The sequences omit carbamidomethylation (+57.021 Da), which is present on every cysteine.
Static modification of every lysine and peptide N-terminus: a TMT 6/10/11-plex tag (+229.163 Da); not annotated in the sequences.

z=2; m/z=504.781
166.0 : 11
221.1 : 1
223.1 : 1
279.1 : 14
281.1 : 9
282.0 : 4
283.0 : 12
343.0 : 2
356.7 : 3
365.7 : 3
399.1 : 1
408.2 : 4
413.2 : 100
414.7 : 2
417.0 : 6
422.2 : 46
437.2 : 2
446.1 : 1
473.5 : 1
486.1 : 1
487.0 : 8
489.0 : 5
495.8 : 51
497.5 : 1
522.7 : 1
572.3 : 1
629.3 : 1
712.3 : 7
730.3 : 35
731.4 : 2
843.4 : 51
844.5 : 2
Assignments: y1 +F at 166.0; y2 +L at 279.1; b4 at 629.3; b5 +T at 730.3; b6 +L at 843.4; b5-H2O at 712.3; prec-H2O++ at 495.8; b5 13C at 731.4; b6 13C at 844.5
Interpretation: VDQGTLF
Estimated confidence: almost certain, 98%
Modified residues: only the fixed ones | Elemental formula: C43[13C]4H74N9[15N]O14 | Monoisotopic mass: 1007.5491 Da | Matched intensity: 44% | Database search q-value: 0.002 | Cleavage: one end was not made by the enzyme | Order not shown by the fragments: V1-G4

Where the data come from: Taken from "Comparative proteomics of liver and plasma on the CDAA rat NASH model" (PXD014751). Biological source: Rattus norvegicus. Sample conditions: strain: Han Wistar (RjHan:WI); time: 12 weeks on diet; diet: CDAA and CSAA animals mixed in one TMT plex. The digesting enzyme was trypsin. Acquisition details: instrument Orbitrap Fusion Lumos, fragmentation CID. Low-resolution MS/MS; allow 0.5 m/z on fragment masses.